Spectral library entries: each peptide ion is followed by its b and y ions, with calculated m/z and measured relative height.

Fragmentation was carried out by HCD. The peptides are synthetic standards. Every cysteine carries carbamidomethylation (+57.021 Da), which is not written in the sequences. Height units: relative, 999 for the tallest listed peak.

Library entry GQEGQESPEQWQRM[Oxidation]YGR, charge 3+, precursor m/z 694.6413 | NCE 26
(175.119 20)[y1+]  (186.087 490)[b2+]  (315.130 150)[b3+]  (349.674 10)[y5++]  (372.151 30)[b4+]
(500.210 20)[b5+]  (506.743 30)[y7++]  (570.772 50)[y8++]  (635.293 10)[y9++]  (683.820 430)[y10++]
(727.336 599)[y11++]  (791.857 619)[y12++]  (855.886 250)[y13++]  (884.397 969)[y14++]  (948.918 999)[y15++]

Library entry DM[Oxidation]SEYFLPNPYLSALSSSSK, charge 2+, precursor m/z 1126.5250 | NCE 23
(408.209 30)[y4+]  (479.144 91)[b4+]  (495.241 61)[y5+]  (608.325 30)[y6+]  (642.208 91)[b5+]
(766.394 91)[y8+]  (789.276 242)[b6+]  (879.478 30)[y9+]  (902.360 636)[b7+]  (995.494 61)[y18++]
(1113.456 61)[b9+]  (1139.594 121)[y11+]  (1350.690 999)[y13+]  (1463.774 151)[y14+]  (1610.842 61)[y15+]

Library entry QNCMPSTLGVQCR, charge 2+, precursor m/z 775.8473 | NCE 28
(175.119 60)[y1+]  (243.109 70)[b2+]  (335.150 20)[y2+]  (403.139 190)[b3+]  (463.208 100)[y3+]
(509.261 80)[y9++]  (534.180 80)[b4+]  (619.298 200)[y5+]  (732.382 100)[y6+]  (833.430 60)[y7+]
(920.462 60)[y8+]  (1017.515 999)[y9+]  (1148.555 130)[y10+]  (1308.586 130)[y11+]

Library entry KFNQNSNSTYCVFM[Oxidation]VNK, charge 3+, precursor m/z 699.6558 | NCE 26
(147.113 140)[y1+]  (261.156 240)[y2+]  (276.171 40)[b2+]  (316.661 20)[b5++]  (327.668 50)[y5++]
(360.177 30)[b6++]  (360.224 190)[y3+]  (377.202 40)[y6++]  (390.214 40)[b3+]  (417.199 60)[b7++]
(457.217 210)[y7++]  (460.715 170)[b8++]  (507.260 240)[y4+]  (518.272 60)[b4+]  (538.749 170)[y8++]
(589.273 20)[y9++]  (592.770 40)[b10++]  (632.315 50)[b5+]  (654.328 889)[y5+]  (672.786 50)[b11++]
(719.347 120)[b6+]  (722.320 30)[b12++]  (753.396 579)[y6+]  (795.854 20)[b13++]  (833.390 240)[b7+]
(854.377 20)[y14++]  (869.372 20)[b14++]  (913.427 999)[y7+]  (920.422 180)[b8+]  (1021.470 360)[b9+]
(1076.490 450)[y8+]  (1177.538 70)[y9+]  (1184.533 160)[b10+]  (1264.570 30)[y10+]  (1344.564 50)[b11+]
(1443.632 50)[b12+]

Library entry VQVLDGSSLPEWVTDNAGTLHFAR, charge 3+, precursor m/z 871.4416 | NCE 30
(175.119 50)[y1+]  (228.134 999)[b2+]  (246.156 40)[y2+]  (327.203 390)[b3+]  (393.224 90)[y3+]
(440.287 30)[b4+]  (530.283 120)[y4+]  (601.799 30)[y11++]  (643.367 50)[y5+]  (651.333 30)[y12++]
(744.373 60)[y13++]  (801.437 140)[y7+]  (857.421 509)[y15++]  (872.474 60)[y8+]  (899.483 20)[b9+]
(913.963 80)[y16++]  (957.479 50)[y17++]  (986.517 150)[y9+]  (1000.995 30)[y18++]  (1029.506 120)[y19++]
(1087.019 120)[y20++]  (1101.544 90)[y10+]  (1125.579 20)[b11+]  (1143.561 140)[y21++]  (1184.084 20)[b22++]
(1193.095 100)[y22++]  (1202.591 290)[y11+]  (1301.660 130)[y12+]  (1487.739 70)[y13+]  (1616.782 20)[y14+]
(1713.834 170)[y15+]

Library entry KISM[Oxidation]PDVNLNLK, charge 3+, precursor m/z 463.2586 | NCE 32
(147.113 301)[y1+]  (238.631 86)[b4++]  (242.186 193)[b2+]  (244.166 21)[y4++]  (260.197 311)[y2+]
(301.187 11)[y5++]  (329.218 430)[b3+]  (344.670 75)[b6++]  (374.240 516)[y3+]  (456.761 118)[y8++]
(476.254 999)[b4+]  (487.324 516)[y4+]  (573.307 21)[b5+]  (601.367 967)[y5+]  (688.333 623)[b6+]
(700.435 505)[y6+]  (787.402 54)[b7+]  (815.462 140)[y7+]  (901.445 43)[b8+]  (912.515 129)[y8+]

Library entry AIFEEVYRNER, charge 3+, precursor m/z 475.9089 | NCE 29
(175.119 30)[y1+]  (185.128 50)[b2+]  (418.722 30)[y6++]  (483.244 90)[y7++]  (547.765 130)[y8++]
(621.299 999)[y9++]  (677.841 30)[y10++]

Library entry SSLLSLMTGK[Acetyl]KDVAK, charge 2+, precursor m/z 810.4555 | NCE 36
(147.113 300)[y1+]  (175.071 270)[b2+]  (218.150 360)[y2+]  (288.155 779)[b3+]  (317.218 240)[y3+]
(401.239 170)[b4+]  (432.245 290)[y4+]  (488.271 170)[b5+]  (560.340 450)[y5+]  (610.339 140)[y11++]
(666.881 60)[y12++]  (730.446 80)[y6+]  (787.467 559)[y7+]  (888.515 979)[y8+]  (1019.555 989)[y9+]
(1132.639 539)[y10+]  (1219.672 999)[y11+]  (1303.693 170)[b12+]  (1332.755 300)[y12+]

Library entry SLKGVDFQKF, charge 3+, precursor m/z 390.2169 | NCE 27
(166.086 509)[y1+]  (201.123 320)[b2+]  (211.624 20)[y3++]  (243.158 10)[b5++]  (285.158 340)[y4++]
(294.181 999)[y2+]  (300.671 220)[b6++]  (329.218 80)[b3+]  (342.671 40)[y5++]  (374.205 10)[b7++]
(386.240 420)[b4+]  (422.240 500)[y3+]  (484.764 729)[y8++]  (485.308 390)[b5+]  (502.282 20)[b9++]
(541.306 180)[y9++]  (569.308 470)[y4+]  (600.335 919)[b6+]  (684.335 280)[y5+]  (747.404 40)[b7+]
(783.404 10)[y6+]  (840.425 160)[y7+]  (875.462 10)[b8+]

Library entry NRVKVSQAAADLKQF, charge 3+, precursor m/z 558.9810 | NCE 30
(166.086 143)[y1+]  (271.151 61)[b2+]  (294.145 245)[y2+]  (342.711 41)[b6++]  (370.220 82)[b3+]
(406.741 41)[b7++]  (422.240 122)[y3+]  (442.259 163)[b8++]  (477.778 184)[b9++]  (513.296 122)[b10++]
(535.324 163)[y4+]  (570.810 999)[b11++]  (597.383 143)[b5+]  (627.352 428)[b12++]  (650.351 122)[y5+]
(684.415 41)[b6+]  (691.399 510)[b13++]  (721.388 184)[y6+]  (792.425 163)[y7+]  (812.474 82)[b7+]
(863.462 102)[y8+]  (954.548 41)[b9+]  (1140.612 102)[b11+]  (1253.696 82)[b12+]

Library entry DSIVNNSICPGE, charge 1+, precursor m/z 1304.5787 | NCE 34
(148.060 20)[y1+]  (203.066 30)[b2+]  (205.082 80)[y2+]  (302.135 649)[y3+]  (415.219 280)[b4+]
(462.165 999)[y4+]  (529.262 100)[b5+]  (575.249 40)[y5+]  (643.305 130)[b6+]  (730.337 200)[b7+]
(843.421 40)[b8+]  (890.367 10)[y8+]  (1003.451 10)[b9+]

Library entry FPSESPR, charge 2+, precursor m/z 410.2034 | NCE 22
(245.128 110)[b2+]  (288.143 20)[y5++]  (332.160 10)[b3+]  (336.669 999)[y6++]  (359.204 40)[y3+]
(488.246 30)[y4+]  (575.278 360)[y5+]  (672.331 150)[y6+]

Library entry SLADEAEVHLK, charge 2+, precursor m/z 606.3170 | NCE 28
(147.113 60)[y1+]  (201.123 649)[b2+]  (260.197 80)[y2+]  (272.160 140)[b3+]  (387.187 80)[b4+]
(397.256 170)[y3+]  (413.227 20)[y7++]  (470.740 70)[y8++]  (496.324 120)[y4+]  (506.259 410)[y9++]
(516.230 40)[b5+]  (562.801 90)[y10++]  (587.267 20)[b6+]  (625.367 140)[y5+]  (696.404 300)[y6+]
(716.310 20)[b7+]  (815.378 20)[b8+]  (825.446 230)[y7+]  (940.473 529)[y8+]  (952.437 50)[b9+]
(1011.511 999)[y9+]  (1065.521 40)[b10+]